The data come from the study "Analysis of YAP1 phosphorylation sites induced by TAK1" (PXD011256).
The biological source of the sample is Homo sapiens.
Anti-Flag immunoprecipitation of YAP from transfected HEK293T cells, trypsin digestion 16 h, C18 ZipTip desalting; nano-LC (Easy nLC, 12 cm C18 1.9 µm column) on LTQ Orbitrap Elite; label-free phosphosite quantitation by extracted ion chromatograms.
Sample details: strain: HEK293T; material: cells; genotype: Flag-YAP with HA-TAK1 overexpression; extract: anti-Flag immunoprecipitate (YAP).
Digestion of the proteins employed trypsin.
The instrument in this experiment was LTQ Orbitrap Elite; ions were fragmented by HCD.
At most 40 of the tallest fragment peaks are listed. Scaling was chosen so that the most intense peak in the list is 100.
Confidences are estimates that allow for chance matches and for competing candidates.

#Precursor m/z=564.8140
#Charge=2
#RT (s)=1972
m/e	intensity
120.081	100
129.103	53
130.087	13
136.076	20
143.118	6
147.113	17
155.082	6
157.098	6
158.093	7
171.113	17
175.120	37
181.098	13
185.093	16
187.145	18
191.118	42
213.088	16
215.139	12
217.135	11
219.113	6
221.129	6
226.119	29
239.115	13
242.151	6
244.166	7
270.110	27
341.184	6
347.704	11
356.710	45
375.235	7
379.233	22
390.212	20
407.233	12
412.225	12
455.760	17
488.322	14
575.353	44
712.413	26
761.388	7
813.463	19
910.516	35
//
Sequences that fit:
#1 AFPTHSLLSR - almost certain, 99%
Calculated mass: 1127.6087 Da | Intensity explained: 54% | Bonds covered: 7 of 9 | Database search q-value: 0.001 | Protein: Zinc finger protein 483 (ZNF483, Q8TF39) | Taxon: Homo sapiens | Neutral mass: 1127.613 Da
Marked peaks: 175.120 -> y_1 | 375.235 -> y_3 | 488.322 -> y_4 | 575.353 -> y_5 | 712.413 -> y_6 | 356.710 -> y_6++ | 813.463 -> y_7 | 407.233 -> y_7++ | 910.516 -> y_8 | 455.760 -> y_8++ | 219.113 -> b_2 | 158.093 -> y_1-NH3 | 347.704 -> y_6-H2O++ | 191.118 -> a_2 | 239.115 -> internal TH | 120.081 -> Imm-F